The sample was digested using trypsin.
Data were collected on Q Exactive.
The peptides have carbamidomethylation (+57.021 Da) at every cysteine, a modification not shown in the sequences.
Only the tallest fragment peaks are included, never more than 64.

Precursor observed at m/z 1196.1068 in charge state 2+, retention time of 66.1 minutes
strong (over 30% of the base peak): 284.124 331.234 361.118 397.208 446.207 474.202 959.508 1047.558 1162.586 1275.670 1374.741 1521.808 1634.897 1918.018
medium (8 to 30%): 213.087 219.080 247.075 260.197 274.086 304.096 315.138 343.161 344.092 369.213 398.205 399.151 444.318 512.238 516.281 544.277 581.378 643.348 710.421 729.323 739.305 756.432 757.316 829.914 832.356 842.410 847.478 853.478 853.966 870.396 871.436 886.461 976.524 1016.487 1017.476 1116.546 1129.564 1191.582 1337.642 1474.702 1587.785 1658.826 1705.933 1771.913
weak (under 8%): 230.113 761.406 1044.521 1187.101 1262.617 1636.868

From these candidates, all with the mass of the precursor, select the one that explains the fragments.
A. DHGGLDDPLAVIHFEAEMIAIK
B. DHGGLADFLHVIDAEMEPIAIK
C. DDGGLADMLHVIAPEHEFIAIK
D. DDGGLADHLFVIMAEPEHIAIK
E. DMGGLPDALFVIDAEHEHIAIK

Answer E: DMGGLPDALFVIDAEHEHIAIK.

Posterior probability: 0.99
Peak labels:
361.118 b4
1918.018 y17
959.508 y17++
1521.808 y13
1275.670 y11
1374.741 y12
1162.586 y10
446.207 a5
474.202 b5
1047.558 y9
284.124 PDA internal
397.208 LPDA internal
331.234 y3
1634.897 y14
847.478 y7
544.277 PDALF internal
643.348 PDALFV internal
757.316 b8
1017.476 b10
870.396 b9
581.378 y5
1705.933 y15
1116.546 b11
213.087 PD internal
710.421 y6
444.318 y4
842.410 a9
976.524 y8
247.075 b2
219.080 a2
304.096 b3
739.305 b8-H2O
260.197 y2
729.323 a8
761.406 y13++
1187.101 precursor-H2O++